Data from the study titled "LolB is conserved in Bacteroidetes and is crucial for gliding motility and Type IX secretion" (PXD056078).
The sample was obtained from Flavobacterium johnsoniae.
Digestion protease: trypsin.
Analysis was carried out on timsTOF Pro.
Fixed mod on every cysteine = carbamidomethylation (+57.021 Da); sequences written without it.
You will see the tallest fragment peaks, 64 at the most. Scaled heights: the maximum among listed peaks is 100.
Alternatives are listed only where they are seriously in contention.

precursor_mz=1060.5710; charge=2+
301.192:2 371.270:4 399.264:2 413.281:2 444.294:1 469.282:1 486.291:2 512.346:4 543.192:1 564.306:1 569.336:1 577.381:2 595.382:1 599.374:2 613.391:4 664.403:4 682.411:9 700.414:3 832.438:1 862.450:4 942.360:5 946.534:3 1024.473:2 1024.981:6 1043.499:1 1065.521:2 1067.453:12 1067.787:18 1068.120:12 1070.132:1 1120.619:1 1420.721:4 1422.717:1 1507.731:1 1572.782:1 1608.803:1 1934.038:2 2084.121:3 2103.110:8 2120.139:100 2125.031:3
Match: VSLVITSPGFSSNSVNSGLVR (confidence 90%)
PTMs: none
Share of listed intensity explained: 53%
Bonds covered: 6 of 20
Stretches of unproven order: V1-S2, L3-V4, P8-S17, G18-R21
Peak assignments: 444.294 [y4], 1420.721 [y14], 1608.803 [y16], 1934.038 [y19], 399.264 [b4], 512.346 [b5], 613.391 [b6], 595.382 [b6-H2O], 682.411 [b7-H2O], 1572.782 [b16-NH3], 2120.139 [parent]